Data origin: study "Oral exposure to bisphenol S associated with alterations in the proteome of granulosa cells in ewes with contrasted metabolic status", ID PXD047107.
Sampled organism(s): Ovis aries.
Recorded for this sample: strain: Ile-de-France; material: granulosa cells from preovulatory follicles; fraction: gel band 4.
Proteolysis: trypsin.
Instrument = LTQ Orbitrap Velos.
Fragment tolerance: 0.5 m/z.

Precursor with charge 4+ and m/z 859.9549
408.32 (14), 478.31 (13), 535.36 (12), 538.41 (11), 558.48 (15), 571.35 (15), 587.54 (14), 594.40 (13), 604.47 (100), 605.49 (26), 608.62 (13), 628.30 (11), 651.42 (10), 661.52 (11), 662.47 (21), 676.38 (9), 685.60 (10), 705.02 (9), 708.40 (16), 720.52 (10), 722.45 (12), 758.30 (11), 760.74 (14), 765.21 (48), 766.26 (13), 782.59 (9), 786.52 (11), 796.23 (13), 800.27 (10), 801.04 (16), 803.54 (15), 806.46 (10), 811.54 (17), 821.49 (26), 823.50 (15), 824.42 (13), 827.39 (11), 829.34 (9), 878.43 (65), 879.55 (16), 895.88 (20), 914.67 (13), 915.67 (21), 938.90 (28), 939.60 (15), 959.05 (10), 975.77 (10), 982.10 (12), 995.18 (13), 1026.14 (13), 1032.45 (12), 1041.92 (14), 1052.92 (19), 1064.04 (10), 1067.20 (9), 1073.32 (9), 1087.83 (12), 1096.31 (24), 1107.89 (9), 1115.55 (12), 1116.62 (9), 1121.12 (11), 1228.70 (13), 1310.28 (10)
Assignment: (cam)-AVGHLDDLPGTLSDLSDLHAHKLRVDPVNFK
Chance of being right: 45%
Could also be: AVGH(cam)LDDLPGTLSDLSDLHAHKLRVDPVNFK, 15%; another sequence or form, 40%
Too few site-determining ions to place the modification firmly.
Observed mass: 3435.790 Da
Explained peaks (best match):
408.32 → y3
604.47 → y5
608.62 → y10++
995.18 → y17++
1052.92 → y18++
1096.31 → y19++
535.36 → b5
765.21 → b7
878.43 → b8
1032.45 → b10
1310.28 → b24++
1115.55 → b11-H2O
1228.70 → b12-H2O
938.90 → y16++ or b18++
1087.83 → y9 or y19-NH3++
605.49 → y5 isotope
766.26 → b7 isotope
879.55 → b8 isotope
1116.62 → b11-H2O isotope